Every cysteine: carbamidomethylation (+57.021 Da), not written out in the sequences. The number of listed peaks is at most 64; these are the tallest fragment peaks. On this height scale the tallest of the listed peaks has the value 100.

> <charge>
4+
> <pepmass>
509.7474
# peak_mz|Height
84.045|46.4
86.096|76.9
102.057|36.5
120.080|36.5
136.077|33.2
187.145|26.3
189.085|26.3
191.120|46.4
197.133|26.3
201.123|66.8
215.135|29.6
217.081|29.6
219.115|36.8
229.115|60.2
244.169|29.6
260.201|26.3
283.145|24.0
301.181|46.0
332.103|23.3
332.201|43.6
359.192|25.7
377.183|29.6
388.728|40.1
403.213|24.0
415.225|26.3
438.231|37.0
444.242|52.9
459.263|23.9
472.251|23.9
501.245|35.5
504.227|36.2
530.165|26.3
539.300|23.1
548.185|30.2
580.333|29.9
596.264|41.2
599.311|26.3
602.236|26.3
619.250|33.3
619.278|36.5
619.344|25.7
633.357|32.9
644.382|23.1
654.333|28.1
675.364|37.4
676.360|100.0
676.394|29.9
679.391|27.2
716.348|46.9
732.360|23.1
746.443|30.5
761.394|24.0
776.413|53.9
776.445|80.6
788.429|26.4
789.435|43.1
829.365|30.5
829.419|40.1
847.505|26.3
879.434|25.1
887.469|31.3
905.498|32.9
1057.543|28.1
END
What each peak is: 244.169: y2; 301.181: y3; 679.391: y7; 776.445: y8; 388.728: y8(2+); 905.498: y9; 217.081: b2; 548.185: b5; 887.469: y9-H2O; 444.242: y9-H2O(2+); 530.165: b5-H2O; 189.085: a2; 84.045: Imm-E-H2O; 86.096: Imm-L/I
Proposed peptides:
1) DTSEDIEELVEPVAAHGPK (0.90)
Calculated monoisotopic mass: 2034.9746 Da
Error: -6.9 ppm
Intensity explained: 26%
Backbone bonds with an ion: 7 of 18
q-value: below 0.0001
Protein: 26S proteasome non-ATPase regulatory subunit 1 (PSMD1, Q99460)
Position in protein: 916-934
Taxon: Homo sapiens
Measured neutral mass: 2034.960 Da

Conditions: The sample was prepared from Homo sapiens. Recorded for this sample: material: induced pluripotent stem cells; strain: 32R1-P32. Enzyme used for proteolysis: trypsin. Acquisition was done on TripleTOF 5600.